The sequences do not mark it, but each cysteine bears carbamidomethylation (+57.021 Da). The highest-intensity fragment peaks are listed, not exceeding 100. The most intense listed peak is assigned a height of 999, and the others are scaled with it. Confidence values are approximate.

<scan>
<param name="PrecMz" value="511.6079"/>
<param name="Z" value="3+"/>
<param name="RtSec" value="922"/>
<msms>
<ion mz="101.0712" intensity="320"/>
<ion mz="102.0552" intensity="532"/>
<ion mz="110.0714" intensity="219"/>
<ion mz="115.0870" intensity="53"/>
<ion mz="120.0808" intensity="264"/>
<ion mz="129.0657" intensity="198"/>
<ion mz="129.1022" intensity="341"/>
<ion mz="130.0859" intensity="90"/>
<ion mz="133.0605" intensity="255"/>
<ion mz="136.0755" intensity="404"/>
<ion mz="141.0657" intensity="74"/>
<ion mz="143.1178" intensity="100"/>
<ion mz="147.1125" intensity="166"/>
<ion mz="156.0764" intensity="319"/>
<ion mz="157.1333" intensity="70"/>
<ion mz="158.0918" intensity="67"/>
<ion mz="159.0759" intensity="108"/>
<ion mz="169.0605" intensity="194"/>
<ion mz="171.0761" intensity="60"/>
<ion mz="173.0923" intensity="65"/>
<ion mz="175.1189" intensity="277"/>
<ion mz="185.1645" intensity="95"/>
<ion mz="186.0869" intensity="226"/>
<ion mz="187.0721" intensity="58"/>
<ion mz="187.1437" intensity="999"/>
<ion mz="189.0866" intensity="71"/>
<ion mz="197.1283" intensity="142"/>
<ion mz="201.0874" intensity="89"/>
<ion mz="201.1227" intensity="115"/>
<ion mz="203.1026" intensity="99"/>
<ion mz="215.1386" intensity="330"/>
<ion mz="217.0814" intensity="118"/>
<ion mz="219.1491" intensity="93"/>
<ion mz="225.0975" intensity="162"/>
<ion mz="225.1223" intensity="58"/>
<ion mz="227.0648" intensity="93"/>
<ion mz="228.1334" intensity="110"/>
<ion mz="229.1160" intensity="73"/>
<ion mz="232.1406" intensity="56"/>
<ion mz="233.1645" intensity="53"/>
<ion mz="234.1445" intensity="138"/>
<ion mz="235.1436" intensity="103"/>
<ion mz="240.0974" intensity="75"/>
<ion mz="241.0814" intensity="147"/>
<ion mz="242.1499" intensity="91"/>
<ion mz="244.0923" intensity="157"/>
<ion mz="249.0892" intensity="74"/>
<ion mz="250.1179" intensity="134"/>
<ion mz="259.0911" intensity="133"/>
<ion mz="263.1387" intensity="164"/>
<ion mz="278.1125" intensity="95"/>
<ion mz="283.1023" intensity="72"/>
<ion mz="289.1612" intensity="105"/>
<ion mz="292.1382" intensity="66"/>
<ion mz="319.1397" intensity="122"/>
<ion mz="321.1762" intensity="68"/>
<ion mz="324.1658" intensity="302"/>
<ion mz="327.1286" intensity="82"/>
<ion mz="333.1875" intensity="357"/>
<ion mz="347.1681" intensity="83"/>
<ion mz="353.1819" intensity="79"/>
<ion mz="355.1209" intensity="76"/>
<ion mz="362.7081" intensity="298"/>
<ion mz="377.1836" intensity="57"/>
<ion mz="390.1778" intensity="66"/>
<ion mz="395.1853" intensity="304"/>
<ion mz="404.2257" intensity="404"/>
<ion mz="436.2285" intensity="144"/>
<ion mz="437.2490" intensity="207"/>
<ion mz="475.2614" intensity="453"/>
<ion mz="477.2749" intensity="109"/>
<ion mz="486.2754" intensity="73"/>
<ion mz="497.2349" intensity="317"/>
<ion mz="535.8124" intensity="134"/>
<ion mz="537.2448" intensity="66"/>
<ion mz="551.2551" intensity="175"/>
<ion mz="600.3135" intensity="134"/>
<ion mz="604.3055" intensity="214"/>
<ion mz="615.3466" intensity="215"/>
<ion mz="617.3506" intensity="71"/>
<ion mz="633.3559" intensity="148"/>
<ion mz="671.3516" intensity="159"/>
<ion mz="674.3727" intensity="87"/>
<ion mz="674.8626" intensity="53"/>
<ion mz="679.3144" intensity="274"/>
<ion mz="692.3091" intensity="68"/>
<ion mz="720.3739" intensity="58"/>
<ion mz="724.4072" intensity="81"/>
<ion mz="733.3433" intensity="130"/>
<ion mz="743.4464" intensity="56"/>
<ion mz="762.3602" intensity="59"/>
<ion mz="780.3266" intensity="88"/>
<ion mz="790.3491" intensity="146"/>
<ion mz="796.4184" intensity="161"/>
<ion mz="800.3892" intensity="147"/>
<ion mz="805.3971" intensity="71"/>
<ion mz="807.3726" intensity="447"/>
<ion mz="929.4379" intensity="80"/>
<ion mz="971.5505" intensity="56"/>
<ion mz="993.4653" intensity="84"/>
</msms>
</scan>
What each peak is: 147.1125 is y1 +K | 234.1445 is y2 +S | 615.3466 is y6 | 743.4464 is y7 +K | 971.5505 is y9 +EV | 486.2754 is y9^2 | 535.8124 is y10^2 +V | 617.3506 is y11^2 +Y | 674.3727 is y12^2 +N | 186.0869 is b2 +GQ | 129.1022 is y1-18 | 130.0859 is y1-17 | 477.2749 is y9-18^2 | 169.0605 is b2-17 | 283.1023 is b3-17 | 158.0918 is a2 | 101.0712 is imm(Q) | 102.0552 is imm(E) | 136.0755 is imm(Y)
Candidate sequences:
- GQNYVEVKPQGVSK: good, 90%
Modifications: none
Chemical formula: C67H109N19O22
Error: +1.6 ppm
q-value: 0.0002
Stretches of unproven order: G1-Q2, E6-V7, P9-V12
Probable co-eluting peptide: SHVIYAEEEAAGTR, charge 3, m/z 511.58; its peaks: 175.1189 is y1 | 225.0975 is b2 | 324.1658 is b3 | 333.1875 is y3 | 404.2257 is y4 | 437.2490 is b4 | 475.2614 is y5 | 600.3135 is b5 | 604.3055 is y6 | 671.3516 is b6 | 733.3433 is y7 | 800.3892 is b7 | 929.4379 is b8

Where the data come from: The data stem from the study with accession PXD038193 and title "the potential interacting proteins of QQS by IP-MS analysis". organism=Arabidopsis thaliana. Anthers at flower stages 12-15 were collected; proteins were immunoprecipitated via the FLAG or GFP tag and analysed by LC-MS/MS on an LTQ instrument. Sample details: material: anthers; time: flower stage 12-15; genotype: QQS overexpression (35S:QQS-GFP); extract: anti-GFP immunoprecipitation. Digested with trypsin. Fragmentation: HCD; instrument: LTQ.